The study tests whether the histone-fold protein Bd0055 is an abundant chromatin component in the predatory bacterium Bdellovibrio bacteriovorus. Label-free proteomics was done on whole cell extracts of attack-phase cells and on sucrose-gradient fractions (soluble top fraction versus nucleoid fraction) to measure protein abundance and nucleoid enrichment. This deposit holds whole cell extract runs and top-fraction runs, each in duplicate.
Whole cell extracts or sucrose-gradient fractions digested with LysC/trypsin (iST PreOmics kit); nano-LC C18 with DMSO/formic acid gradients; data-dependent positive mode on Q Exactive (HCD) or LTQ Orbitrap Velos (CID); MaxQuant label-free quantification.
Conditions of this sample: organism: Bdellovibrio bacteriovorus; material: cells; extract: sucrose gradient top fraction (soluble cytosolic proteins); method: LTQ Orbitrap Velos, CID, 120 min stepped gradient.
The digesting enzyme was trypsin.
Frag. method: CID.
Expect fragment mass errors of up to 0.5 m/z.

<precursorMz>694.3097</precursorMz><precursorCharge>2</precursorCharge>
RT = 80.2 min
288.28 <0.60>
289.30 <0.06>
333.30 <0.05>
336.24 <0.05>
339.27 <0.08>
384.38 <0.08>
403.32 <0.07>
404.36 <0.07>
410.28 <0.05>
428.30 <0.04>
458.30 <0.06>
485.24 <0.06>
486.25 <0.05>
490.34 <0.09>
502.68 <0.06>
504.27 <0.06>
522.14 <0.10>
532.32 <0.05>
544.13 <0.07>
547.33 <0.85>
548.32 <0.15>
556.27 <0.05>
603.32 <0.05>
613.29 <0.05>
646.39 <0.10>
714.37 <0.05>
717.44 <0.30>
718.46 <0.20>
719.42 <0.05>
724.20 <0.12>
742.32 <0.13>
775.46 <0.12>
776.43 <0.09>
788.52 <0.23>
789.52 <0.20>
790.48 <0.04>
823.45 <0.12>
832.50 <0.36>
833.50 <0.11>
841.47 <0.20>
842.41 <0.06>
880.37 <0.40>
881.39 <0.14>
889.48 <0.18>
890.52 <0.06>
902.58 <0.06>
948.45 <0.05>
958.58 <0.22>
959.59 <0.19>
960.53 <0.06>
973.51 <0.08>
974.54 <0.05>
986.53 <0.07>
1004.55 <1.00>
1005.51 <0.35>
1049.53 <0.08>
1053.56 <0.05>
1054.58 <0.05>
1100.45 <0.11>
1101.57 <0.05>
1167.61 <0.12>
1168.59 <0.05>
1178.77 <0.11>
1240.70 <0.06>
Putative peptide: GYYN(+0.98)GGEVGSDIR
Posterior probability: 98%
PTMs: deamidation on N4 | Mass error: -0.2 ppm | Explained intensity: 61% | Stretches of unproven order: G1-Y2, I12-R13
Fragment matches: y2 at 288.28 | y3 at 403.32 | y4 at 490.34 | y5 at 547.33 | y6 at 646.39 | y7 at 775.46 | y8 at 832.50 | y9 at 889.48 | y10 at 1004.55 | y11 at 1167.61 | b5 at 556.27 | b6 at 613.29 | b7 at 742.32 | b8 at 841.47 | b11 at 1100.45 | y10-18 at 986.53 | b8-18 at 823.45 | b9-18 at 880.37 | a7 at 714.37 | y5 iso1 at 548.32 | y8 iso1 at 833.50 | b8 iso1 at 842.41 | y9 iso1 at 890.52 | y10 iso1 at 1005.51 | b11 iso1 at 1101.57 | y11 iso1 at 1168.59